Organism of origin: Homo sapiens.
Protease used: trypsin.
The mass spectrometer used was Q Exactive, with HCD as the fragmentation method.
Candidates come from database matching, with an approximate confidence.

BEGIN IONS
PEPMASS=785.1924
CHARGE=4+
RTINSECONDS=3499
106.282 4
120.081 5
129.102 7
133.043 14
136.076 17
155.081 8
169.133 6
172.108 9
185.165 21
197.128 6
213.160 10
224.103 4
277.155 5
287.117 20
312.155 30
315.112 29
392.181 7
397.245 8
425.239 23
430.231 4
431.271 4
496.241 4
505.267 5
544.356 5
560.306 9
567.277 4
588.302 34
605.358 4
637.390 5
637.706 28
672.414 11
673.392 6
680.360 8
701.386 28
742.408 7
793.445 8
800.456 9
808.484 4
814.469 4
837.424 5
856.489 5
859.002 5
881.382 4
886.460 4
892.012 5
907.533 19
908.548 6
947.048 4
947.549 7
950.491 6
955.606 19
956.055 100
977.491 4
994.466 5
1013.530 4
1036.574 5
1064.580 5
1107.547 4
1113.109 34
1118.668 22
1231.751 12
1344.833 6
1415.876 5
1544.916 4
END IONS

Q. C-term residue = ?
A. Lysine, i.e. K.

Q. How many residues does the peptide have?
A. 28 residues in total.

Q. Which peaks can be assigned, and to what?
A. 956.055 [y17++], 1113.109 [y20++], 588.302 [internal PVDIY], 312.155 [internal PVD], 315.112 [internal PGC[+57.0215]], 637.706 [y17+++], 701.386 [internal PVDIYI], 425.239 [internal PVDI], 1118.668 [y9], 185.165 [a2], 907.533 [y16++], 955.606 [y8], 136.076 [imm. Y], 133.043 [imm. C(cam)], 1231.751 [y10], 672.414 [y5], 213.160 [b2], 800.456 [b7], 155.081 [internal PG], 129.102 [y1-H2O], 947.549 [y17-NH3++], 742.408 [y20+++], 392.181 [internal DIY], 1344.833 [y11], 197.128 [internal VP], 169.133 [internal VP-CO], 637.390 [b6], 1415.876 [y12], 505.267 [internal DIYI], 277.155 [internal IY], 1064.580 [y19++], 544.356 [y4], 859.002 [y15++], 496.241 [internal PPTAE], 567.277 [internal PPTAEA], 947.048 [y17-H2O++], 605.358 [y16+++], 1544.916 [y13], 808.484 [y14++], 431.271 [y3]

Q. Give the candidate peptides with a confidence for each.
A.
  IVPVDIYIPGC[+57.0215]PPTAEALLYGILQLQRK 0.99

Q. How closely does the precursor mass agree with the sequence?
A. Error +1.5 ppm vs. calculated m/z 785.1912.

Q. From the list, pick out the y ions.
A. y3, y4, y5, y8, y9, y10, y11, y12, y13, y14, y15, y16, y17, y19 and y20.

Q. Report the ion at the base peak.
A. That's y17++ at m/z 956.055, in other words the last 17 residues (PPTAEALLYGILQLQRK), charge 2+.